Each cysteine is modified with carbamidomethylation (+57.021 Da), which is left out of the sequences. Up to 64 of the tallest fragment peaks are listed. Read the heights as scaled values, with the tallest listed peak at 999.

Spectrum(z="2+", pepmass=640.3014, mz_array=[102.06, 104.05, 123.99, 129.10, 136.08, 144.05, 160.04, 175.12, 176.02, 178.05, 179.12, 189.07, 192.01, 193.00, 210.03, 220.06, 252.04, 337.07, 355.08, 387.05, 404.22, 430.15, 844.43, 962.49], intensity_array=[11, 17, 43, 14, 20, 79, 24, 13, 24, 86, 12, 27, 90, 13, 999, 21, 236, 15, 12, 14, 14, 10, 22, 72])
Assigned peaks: y1 +R (175.12); y8 (962.49); b2 +MG (189.07); imm(E) (102.06); imm(M) (104.05); imm(Y) (136.08)
Proposed peptide: MGEPGDYLIER
Confidence: strong
Close rivals: none found
PTMs: none
Molecular formula: C55H86N14O19S
Calculated monoisotopic mass: 1278.5914 Da
Explained intensity: 8%
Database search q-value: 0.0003
Measured neutral mass: 1278.588 Da
Residues the ladder does not order: M1-G2, P4-E10

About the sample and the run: Cleaved with trypsin. Mass spectrometer used: Orbitrap Fusion. Fragment peaks have been charge-reduced to 1+ wherever their charge could be determined.